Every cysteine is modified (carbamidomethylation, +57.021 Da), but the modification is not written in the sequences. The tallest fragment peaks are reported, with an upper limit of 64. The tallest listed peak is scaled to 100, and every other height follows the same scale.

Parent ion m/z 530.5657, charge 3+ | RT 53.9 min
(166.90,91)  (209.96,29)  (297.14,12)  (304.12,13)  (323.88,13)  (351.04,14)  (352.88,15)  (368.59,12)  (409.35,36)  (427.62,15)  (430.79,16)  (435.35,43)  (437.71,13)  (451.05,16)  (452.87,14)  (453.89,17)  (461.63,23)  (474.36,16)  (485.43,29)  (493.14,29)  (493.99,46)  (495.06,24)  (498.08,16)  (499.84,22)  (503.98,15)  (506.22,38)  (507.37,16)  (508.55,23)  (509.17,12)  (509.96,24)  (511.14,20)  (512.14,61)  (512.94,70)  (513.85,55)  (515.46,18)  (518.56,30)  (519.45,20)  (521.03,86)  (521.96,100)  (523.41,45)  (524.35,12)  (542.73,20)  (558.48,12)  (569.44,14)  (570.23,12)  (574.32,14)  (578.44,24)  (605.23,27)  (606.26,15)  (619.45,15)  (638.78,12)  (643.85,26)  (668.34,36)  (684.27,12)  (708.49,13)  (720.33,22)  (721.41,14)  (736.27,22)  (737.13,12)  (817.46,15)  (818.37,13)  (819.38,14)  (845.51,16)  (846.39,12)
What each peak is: y2 at 304.12, y3 at 435.35, y4 at 506.22, y5 at 605.23, y6 at 720.33, y7(2+) at 453.89, b6 at 684.27, b8(2+) at 493.14, b9(2+) at 542.73, b10(2+) at 578.44, b11(2+) at 643.85, b12(2+) at 708.49, y4 isotope at 507.37
Suggested sequence: HIGNDM(ox)WDVAMER
Estimated confidence: probable
Other possibilities: HIGNDMWDVAM(ox)ER (unlikely)
Backbone bonds with an ion: 7 of 12; Order taken from the database: H1-M6

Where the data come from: Enzyme: trypsin. Frag. method: CID. Fragment tolerance: 0.5 m/z.